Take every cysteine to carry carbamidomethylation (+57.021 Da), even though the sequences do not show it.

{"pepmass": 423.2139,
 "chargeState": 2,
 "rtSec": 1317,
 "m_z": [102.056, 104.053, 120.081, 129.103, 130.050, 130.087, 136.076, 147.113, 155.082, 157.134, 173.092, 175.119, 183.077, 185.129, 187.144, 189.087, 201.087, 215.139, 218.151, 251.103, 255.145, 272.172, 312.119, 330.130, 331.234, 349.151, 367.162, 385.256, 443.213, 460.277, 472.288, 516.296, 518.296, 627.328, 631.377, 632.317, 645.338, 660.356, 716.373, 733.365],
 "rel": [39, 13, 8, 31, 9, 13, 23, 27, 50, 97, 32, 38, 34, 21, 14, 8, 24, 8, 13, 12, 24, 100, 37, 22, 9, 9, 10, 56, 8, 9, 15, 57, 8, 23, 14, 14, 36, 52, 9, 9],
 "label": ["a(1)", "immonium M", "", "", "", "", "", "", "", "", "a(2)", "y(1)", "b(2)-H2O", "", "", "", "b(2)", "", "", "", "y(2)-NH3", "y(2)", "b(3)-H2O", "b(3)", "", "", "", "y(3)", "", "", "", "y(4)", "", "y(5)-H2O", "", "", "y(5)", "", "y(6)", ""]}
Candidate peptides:
1. EAEMLPR (very high, 99%)
Modifications: none
Mass error: +2.3 ppm
Share of listed intensity explained: 52%
Measured neutral mass: 844.413 Da
Termini: one end was not made by the enzyme

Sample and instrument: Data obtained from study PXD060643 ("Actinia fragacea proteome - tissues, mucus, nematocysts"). Biological source: Actinia fragacea. Sample conditions: extract: SDT buffer protein extract, trypsin digest. The digest was prepared with trypsin. Instrument = Q Exactive HF; fragmentation = HCD.